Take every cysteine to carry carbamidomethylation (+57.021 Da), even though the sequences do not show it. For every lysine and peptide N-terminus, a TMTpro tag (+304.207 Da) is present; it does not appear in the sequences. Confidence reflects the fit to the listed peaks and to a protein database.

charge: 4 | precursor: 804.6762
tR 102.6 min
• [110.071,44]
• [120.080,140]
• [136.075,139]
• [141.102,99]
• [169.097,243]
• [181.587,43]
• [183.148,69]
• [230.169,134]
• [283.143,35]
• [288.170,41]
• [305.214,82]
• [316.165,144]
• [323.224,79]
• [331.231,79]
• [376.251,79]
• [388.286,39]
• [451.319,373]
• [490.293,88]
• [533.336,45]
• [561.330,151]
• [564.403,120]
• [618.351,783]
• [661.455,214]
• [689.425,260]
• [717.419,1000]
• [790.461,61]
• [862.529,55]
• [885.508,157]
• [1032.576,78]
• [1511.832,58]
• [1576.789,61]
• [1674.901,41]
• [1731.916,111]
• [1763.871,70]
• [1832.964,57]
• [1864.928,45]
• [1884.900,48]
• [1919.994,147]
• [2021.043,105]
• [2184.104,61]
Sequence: AGGAGVPAFYTSTGYGTLVQEGGSPIK with a sodium ion in place of a proton (+21.982 Da); the site is not settled [highly likely]
Source protein: Succinyl-CoA:3-ketoacid coenzyme A transferase 1, mitochondrial (Oxct1, Q9D0K2) | Observed mass: 3214.676 Da
Peak labels:
• [110.071,44] [n/a]
• [120.080,140] [imm(F)]
• [136.075,139] [imm(Y)]
• [141.102,99] [PA-CO internal]
• [169.097,243] [PA internal]
• [181.587,43] [n/a]
• [183.148,69] [n/a]
• [230.169,134] [n/a]
• [283.143,35] [n/a]
• [288.170,41] [n/a]
• [305.214,82] [tag ion]
• [316.165,144] [PAF internal]
• [323.224,79] [n/a]
• [331.231,79] [y3²⁺]
• [376.251,79] [b1]
• [388.286,39] [n/a]
• [451.319,373] [y1]
• [490.293,88] [b3]
• [533.336,45] [a4]
• [561.330,151] [b4]
• [564.403,120] [y2]
• [618.351,783] [b5]
• [661.455,214] [y3]
• [689.425,260] [a6]
• [717.419,1000] [b6]
• [790.461,61] [n/a]
• [862.529,55] [y6]
• [885.508,157] [b8]
• [1032.576,78] [b9]
• [1511.832,58] [y12]
• [1576.789,61] [n/a]
• [1674.901,41] [y13]
• [1731.916,111] [y14]
• [1763.871,70] [n/a]
• [1832.964,57] [y15]
• [1864.928,45] [n/a]
• [1884.900,48] [n/a]
• [1919.994,147] [y16]
• [2021.043,105] [y17]
• [2184.104,61] [y18]

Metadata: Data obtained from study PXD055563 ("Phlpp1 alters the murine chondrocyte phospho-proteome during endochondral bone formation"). The sample was prepared from Mus musculus. Recorded for this sample: material: chondrocytes; extract: total protein (unenriched); fraction: 10. Enzymatic digestion was performed using trypsin. Measured on Orbitrap Fusion Lumos.